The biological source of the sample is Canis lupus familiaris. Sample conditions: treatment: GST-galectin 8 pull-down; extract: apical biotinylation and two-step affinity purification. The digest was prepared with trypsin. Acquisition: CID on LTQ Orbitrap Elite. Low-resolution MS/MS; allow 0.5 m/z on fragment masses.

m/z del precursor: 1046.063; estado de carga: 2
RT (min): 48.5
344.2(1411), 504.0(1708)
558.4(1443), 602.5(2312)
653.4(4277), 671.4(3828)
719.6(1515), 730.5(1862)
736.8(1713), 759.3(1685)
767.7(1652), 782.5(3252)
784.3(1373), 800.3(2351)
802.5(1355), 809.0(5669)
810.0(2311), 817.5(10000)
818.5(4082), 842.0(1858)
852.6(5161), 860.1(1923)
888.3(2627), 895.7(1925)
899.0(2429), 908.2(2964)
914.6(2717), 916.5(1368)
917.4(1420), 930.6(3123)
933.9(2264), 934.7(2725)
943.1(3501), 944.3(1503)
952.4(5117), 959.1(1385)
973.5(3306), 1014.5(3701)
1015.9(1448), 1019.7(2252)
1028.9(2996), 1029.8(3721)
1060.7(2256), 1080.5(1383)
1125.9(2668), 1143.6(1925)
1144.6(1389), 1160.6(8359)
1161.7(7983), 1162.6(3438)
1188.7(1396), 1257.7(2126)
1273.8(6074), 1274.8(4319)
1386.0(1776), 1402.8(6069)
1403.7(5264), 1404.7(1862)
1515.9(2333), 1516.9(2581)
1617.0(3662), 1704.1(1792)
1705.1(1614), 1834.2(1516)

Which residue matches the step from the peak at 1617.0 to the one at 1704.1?
The observed gap, 87.1, agrees with the residue mass of serine (S), 87.0.

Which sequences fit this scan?
STQASTLELTEISKENVLK
Match probability: 0.99

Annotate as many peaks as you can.
b6-18	558.4
y5	602.5
b7-18	671.4
y6	730.5
y14(2+)	809.0
y7	817.5
y15(2+)	852.6
y16(2+)	888.3
b17(2+)	916.5
y8	930.6
y17(2+)	952.4
b10-18	1014.5
b11-18	1143.6
y10	1160.6
b12-17	1257.7
y11	1273.8
y11 iso1	1274.8
y12	1402.8
y12 iso1	1403.7
y13	1515.9
y13 iso1	1516.9
y14	1617.0
y15	1704.1
y15 iso1	1705.1